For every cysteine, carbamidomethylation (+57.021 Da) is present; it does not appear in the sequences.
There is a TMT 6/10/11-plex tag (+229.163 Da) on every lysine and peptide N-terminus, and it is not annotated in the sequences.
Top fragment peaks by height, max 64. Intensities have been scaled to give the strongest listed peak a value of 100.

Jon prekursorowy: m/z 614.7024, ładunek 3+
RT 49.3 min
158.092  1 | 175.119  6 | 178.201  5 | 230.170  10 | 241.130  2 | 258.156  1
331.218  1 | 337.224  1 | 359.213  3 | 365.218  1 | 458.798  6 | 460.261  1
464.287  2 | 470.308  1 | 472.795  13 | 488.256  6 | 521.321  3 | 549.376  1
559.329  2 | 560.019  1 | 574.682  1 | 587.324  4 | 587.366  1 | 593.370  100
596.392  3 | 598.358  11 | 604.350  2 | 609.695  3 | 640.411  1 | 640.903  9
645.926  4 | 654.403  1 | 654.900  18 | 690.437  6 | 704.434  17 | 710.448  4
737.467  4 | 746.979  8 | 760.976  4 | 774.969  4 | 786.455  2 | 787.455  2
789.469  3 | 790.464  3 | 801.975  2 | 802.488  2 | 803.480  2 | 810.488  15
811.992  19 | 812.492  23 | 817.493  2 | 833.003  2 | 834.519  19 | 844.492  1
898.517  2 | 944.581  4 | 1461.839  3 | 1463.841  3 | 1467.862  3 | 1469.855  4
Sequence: EEVKPPGIVIM[+15.9949]R (confidence 0.99)
Chemical formula: C77[13C]8H146N18[15N]2O22S
Calculated mass: 1841.0850 Da
Precursor error: +0.2 ppm
Matched intensity: 60%
Backbone bonds with an ion: 10 of 11
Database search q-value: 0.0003
Species: Mus musculus
Measured neutral mass: 1841.085 Da
Residues whose order the peaks leave open: P6-G7
Peak labels:
158.09 y1-NH3
175.12 y1
230.17 tag ion
258.16 y2-CH4SO
331.22 a1
359.21 b1
365.22 int PPGI
460.26 a2
464.29 int PPGIV
470.31 y4-CH4SO
472.80 b4++
488.26 b2
521.32 b5++
559.33 a3
587.32 b3
593.37 prec-CH4SO+++
598.36 b7++
640.41 y6-CH4SO
654.90 b8++
704.43 b9++
737.47 y7-CH4SO
760.98 b10++
834.52 y8-CH4SO
898.52 y8
944.58 b4

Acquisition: Origin (species): Mus musculus. Conditions of this sample: run type: fraction series; material: liver; genotype: Hlcs floxed; time: 24 h fasted; tmt mix: eGFP-injected control and iCre-injected Hlcs liver knockout; fraction: 3. For digestion, trypsin was used. Peptides were fragmented with HCD and the spectra were recorded on Orbitrap Fusion Lumos.